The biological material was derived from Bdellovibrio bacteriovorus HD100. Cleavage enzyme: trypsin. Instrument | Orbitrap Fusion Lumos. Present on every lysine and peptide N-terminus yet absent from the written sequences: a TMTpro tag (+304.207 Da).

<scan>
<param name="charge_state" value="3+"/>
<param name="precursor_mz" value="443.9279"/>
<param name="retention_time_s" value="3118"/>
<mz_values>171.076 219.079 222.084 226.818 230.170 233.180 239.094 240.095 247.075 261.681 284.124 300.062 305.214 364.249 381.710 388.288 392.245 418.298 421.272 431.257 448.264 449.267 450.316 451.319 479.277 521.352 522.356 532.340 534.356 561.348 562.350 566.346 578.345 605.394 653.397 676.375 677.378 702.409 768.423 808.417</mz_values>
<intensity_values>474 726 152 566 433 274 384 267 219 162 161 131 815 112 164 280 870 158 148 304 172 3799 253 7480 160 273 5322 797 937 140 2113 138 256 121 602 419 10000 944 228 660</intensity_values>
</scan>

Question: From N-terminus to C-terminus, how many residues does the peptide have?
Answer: 7 amino acid residues.

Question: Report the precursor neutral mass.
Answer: By the relation M = (m/z − 1.00728) × 3, M is 1328.762 Da.

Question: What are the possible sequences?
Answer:
* SGIDMAK, 0.99

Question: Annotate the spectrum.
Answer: 219.079: DM-CO internal; 247.075: DM internal; 261.681: y2(2+); 305.214: cleaved tag; 364.249: a1; 392.245: b1; 421.272: a2; 431.257: b2-H2O; 449.267: b2; 451.319: y1; 522.356: y2; 534.356: a3; 562.350: b3; 653.397: y3; 677.378: b4; 768.423: y4; 808.417: b5

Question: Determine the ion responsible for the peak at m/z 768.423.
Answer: The peak at m/z 768.423 is y4: the last 4 residues (DMAK), charge 1+.

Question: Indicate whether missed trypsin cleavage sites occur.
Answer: None present.